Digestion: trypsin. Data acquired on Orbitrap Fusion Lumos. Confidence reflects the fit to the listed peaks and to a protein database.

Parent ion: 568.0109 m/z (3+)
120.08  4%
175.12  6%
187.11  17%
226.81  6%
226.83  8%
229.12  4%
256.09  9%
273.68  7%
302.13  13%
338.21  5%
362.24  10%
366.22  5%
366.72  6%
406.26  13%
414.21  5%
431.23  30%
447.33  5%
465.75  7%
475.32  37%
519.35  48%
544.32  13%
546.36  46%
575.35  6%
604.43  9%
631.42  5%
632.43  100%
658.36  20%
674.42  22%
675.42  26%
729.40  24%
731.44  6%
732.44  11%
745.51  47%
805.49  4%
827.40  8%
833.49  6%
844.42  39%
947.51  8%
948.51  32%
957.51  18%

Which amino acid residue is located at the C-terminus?
Residue: arginine (R).

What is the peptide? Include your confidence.
[TMTpro]-TLLIIDANLGQAR
Confidence: 99%
Runners-up: none found

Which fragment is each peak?
y1 = 175.12, internal ID = 229.12, b1 = 406.26, y4-NH3 = 414.21, y4 = 431.23, b2 = 519.35, y5 = 544.32, a3 = 604.43, b3 = 632.43, y6 = 658.36, y7 = 729.40, b4 = 745.51, y8-NH3 = 827.40, y8 = 844.42, y9 = 957.51

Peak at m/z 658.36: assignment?
Assignment for m/z 658.36: y6, i.e. the last 6 residues (NLGQAR), charge 1+.

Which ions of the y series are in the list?
y1, y4, y5, y6, y7, y8 and y9.